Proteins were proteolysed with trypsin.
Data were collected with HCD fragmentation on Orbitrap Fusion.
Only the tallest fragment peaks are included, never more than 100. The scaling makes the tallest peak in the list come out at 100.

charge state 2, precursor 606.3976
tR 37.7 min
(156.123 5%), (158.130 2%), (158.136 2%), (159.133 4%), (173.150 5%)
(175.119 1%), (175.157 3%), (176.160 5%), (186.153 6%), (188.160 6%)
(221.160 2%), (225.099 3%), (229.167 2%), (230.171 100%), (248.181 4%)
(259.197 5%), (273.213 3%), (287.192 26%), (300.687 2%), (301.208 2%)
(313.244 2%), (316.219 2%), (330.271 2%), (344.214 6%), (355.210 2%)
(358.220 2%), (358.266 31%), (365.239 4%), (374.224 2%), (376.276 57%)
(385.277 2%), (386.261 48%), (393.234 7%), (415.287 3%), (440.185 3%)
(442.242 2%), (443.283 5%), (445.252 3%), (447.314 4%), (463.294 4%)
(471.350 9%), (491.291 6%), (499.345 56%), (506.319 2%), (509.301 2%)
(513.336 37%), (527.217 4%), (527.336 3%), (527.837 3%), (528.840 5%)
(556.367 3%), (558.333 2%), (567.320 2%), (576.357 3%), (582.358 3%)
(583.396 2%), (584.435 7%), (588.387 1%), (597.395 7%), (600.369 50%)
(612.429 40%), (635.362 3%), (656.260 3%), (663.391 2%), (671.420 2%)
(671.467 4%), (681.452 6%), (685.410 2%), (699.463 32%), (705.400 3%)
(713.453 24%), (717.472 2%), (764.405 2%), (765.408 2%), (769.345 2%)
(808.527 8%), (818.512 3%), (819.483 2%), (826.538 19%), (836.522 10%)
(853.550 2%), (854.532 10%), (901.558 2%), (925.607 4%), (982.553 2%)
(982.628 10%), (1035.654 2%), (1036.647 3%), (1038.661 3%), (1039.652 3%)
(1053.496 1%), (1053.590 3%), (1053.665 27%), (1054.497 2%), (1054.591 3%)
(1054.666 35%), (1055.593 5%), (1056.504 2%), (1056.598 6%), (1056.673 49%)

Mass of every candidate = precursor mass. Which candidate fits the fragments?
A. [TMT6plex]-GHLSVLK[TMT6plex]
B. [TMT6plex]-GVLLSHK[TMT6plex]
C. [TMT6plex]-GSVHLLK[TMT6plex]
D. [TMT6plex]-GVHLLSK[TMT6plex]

Select B ([TMT6plex]-GVLLSHK[TMT6plex]).

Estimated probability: 99%
Labelled peaks: int. SH 225.099; whole tag 230.171; a1+ 259.197; b1+ 287.192; a2+ 358.266; y1+ 376.276; b2+ 386.261; a3+ 471.350; b3+ 499.345; y2+ 513.336; y3-H2O+ 582.358; a4+ 584.435; parent-H2O++ 597.395; y3+ 600.369; b4+ 612.429; a5+ 671.467; b5-H2O+ 681.452; b5+ 699.463; y4+ 713.453; y5-H2O+ 808.527; b6-H2O+ 818.512; y5+ 826.538; b6+ 836.522; y6+ 925.607